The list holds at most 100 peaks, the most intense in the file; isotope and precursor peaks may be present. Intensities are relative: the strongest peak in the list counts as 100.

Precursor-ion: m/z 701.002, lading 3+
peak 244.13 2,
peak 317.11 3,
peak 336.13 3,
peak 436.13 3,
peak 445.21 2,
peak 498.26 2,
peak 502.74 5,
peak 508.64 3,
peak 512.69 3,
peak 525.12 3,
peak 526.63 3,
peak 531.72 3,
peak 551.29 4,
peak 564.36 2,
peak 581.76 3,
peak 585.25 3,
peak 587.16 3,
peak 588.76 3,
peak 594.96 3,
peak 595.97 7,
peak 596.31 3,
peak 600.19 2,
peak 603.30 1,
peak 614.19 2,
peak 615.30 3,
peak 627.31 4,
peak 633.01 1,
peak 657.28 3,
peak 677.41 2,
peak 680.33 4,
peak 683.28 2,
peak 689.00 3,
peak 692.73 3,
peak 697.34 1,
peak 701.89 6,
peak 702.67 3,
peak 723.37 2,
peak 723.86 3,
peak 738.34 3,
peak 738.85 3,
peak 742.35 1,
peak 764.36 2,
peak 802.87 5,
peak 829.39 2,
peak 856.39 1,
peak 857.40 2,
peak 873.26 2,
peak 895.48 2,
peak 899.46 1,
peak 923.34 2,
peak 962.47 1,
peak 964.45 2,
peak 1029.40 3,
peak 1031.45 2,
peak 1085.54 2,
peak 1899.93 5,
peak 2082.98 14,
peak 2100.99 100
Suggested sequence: GGSDKPDLKAEFNDESHVR (90%)
Mods: none; Theoretical neutral mass: 2099.9872 Da; Share of listed intensity explained: 46%; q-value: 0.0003; Source protein: Peptidyl-prolyl cis-trans isomerase (CCNA_01655, A0A0H3C7Y1); Residues: 68-86; Organism: Caulobacter vibrioides; Precursor neutral mass: 2099.984 Da; Stretches of unproven order: G1-S3, P6-D7, L8-F12, E15-R19
Matched peaks: 317.11 is b4, 445.21 is b5, 627.31 is y5, 657.28 is b7, 680.33 is b13++, 742.35 is y6, 856.39 is y7, 1899.93 is y16, 2100.99 is prec

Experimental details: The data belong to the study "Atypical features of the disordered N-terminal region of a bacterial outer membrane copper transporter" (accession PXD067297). Material from Caulobacter vibrioides NA1000 was analysed. The sample: strain: NA1000; medium: PYE. Proteolysis was carried out with trypsin. Analysis was carried out on timsTOF Pro.